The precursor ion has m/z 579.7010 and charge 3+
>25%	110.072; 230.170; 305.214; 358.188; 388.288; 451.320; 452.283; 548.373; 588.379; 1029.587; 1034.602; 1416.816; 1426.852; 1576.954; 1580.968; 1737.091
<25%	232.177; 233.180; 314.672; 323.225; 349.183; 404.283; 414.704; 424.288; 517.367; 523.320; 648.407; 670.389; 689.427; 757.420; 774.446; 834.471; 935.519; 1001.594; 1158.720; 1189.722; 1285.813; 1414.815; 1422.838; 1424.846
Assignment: (+304.21)-FAFSK(+304.21)PK(+304.21), 99%
Modifications: a TMTpro tag on the N-terminus, a TMTpro tag on K5 and a TMTpro tag on K7
Calculated mass: 1736.0807 Da
Error: +0.3 ppm
Share of listed intensity explained: 31%
Cleavages seen: 6 of 6
Source protein: LOW QUALITY PROTEIN: neuroblast differentiation-associated protein AHNAK-like (LOC103063636, A0A9F5N5L0)
Species: Python bivittatus
What each peak is:
548.373 y2+
451.320 y1+
305.214 whole tag
1737.091 precursor+
452.283 b1+
523.320 b2+
670.389 b3+
1189.722 b5+
1285.813 y6+
757.420 b4+
424.288 a1+

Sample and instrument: Sampled organism(s): Python bivittatus. Digest: trypsin. The instrument in this experiment was Q Exactive HF-X. Note that fragments of known charge are reported as if singly charged.